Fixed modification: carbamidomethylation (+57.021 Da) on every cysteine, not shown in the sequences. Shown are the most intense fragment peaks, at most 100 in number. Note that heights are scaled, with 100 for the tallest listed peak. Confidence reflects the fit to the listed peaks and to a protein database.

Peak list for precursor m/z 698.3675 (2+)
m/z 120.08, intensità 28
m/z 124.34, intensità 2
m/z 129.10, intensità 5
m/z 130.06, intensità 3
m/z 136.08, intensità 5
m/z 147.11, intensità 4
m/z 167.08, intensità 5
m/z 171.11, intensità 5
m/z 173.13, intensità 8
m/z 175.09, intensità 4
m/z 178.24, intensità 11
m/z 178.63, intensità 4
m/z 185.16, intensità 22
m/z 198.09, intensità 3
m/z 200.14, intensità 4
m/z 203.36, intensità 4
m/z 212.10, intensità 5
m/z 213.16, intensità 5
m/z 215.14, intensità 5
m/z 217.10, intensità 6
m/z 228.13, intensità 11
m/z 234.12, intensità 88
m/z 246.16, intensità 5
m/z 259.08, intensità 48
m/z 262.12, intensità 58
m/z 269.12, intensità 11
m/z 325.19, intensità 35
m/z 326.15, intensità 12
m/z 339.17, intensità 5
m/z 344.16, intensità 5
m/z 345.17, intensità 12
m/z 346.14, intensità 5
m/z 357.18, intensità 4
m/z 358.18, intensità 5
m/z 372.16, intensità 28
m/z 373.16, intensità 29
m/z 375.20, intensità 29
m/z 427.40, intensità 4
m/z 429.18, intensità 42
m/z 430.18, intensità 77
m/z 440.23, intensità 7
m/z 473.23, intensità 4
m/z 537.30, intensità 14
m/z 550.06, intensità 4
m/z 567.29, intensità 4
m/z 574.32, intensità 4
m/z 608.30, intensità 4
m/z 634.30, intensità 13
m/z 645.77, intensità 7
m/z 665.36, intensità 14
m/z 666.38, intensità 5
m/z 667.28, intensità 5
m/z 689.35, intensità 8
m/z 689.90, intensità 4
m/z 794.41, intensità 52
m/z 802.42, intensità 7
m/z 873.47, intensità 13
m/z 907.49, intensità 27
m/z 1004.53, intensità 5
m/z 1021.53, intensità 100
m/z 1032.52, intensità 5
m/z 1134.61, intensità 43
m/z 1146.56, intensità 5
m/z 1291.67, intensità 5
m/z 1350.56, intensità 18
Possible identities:
#1 NFINIEQGGLYK: secure, 99%
Modified residues: none
Calculated mass: 1394.7194 Da
Precursor error: +0.7 ppm
Share of listed intensity explained: 49%
Protein match: Multiple C2 and transmembrane domain-containing protein-like isoform X5 (LOC113495577, A0A7E5VPE0)
Protein positions: 95-106
Taxon: Trichoplusia ni
Measured neutral mass: 1394.720 Da
Order not shown by the fragments: N1-F2, G8-Y11
Fragment assignments: 120.08 imm. F, 129.10 y1-H2O, 136.08 imm. Y, 147.11 y1, 171.11 int GL, 200.14 int IN-CO, 228.13 int IN, 234.12 a2, 262.12 b2, 339.17 int NIE-H2O, 357.18 int NIE, 358.18 b3-NH3, 375.20 b3, 537.30 y5, 665.36 y6, 794.41 y7, 907.49 y8, 1021.53 y9, 1134.61 y10

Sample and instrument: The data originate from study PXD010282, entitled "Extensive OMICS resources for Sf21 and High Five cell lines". The study's record names Spodoptera frugiperda and Trichoplusia ni. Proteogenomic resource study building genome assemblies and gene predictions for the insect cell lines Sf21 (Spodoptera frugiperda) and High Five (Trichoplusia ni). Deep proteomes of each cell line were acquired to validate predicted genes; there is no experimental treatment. The sample: strain: High Five; material: cells; extract: tryptic peptides, high pH reversed-phase prefractionated; method: MaxQuant Andromeda peak list, HCD FTMS. The protease here was trypsin. The software merged each recognised isotope cluster into one peak at charge 1.